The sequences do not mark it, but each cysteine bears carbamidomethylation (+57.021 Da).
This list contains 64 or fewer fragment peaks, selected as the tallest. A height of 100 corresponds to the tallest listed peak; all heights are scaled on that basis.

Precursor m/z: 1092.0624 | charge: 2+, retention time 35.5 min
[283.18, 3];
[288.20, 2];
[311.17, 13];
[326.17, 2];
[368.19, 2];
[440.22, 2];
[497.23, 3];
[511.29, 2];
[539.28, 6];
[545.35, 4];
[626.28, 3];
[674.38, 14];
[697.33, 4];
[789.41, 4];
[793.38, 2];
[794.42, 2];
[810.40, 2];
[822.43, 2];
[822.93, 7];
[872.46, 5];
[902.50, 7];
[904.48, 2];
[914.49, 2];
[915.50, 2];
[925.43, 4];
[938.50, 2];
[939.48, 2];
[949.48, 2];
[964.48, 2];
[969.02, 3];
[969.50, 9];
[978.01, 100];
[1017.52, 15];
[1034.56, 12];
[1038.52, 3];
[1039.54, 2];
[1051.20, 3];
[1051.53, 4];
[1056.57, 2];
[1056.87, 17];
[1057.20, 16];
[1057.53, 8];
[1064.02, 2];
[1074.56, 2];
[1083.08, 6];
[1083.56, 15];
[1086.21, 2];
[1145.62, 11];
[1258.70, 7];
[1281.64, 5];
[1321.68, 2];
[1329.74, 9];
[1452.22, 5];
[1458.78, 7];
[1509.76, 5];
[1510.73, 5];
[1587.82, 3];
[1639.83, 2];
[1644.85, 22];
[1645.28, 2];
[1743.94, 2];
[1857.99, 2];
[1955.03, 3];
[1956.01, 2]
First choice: DIPNVGEEALKDLDESGIIR
Confidence: very strong
PTMs: none; Bonds covered: 16 of 19; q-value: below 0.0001; Residues the ladder does not order: S16-I18, I19-R20
Annotated peaks: 288.20 -> y(2); 311.17 -> internal PNV; 326.17 -> b(3); 368.19 -> internal PNVG; 440.22 -> b(4); 497.23 -> internal PNVGE; 511.29 -> a(5); 539.28 -> b(5); 545.35 -> y(5); 626.28 -> internal PNVGEE; 674.38 -> y(6); 789.41 -> y(7); 794.42 -> y(14)²⁺; 822.93 -> y(15)²⁺; 872.46 -> y(16)²⁺; 902.50 -> y(8); 925.43 -> b(9); 969.02 -> y(18)-H2O²⁺; 969.50 -> y(18)-NH3²⁺; 978.01 -> y(18)²⁺; 1017.52 -> y(9); 1034.56 -> y(19)²⁺; 1038.52 -> b(10); 1083.56 -> parent-NH3²⁺; 1145.62 -> y(10); 1258.70 -> y(11); 1281.64 -> b(12); 1329.74 -> y(12); 1458.78 -> y(13); 1509.76 -> b(14); 1587.82 -> y(14); 1644.85 -> y(15); 1743.94 -> y(16); 1955.03 -> y(18)

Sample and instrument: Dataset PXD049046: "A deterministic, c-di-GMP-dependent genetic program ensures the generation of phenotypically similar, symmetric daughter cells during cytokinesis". In terms of species, the sample is from Myxococcus xanthus. Experimental condition: material: cells; treatment: biotin 100 µM and cephalexin 35 µg/ml; time: 4 h; medium: 1% CTT liquid medium; extract: streptavidin enrichment of biotinylated proteins, on-bead tryptic digest. The peptides come from proteins digested with trypsin. Setup: Orbitrap Exploris 480, HCD.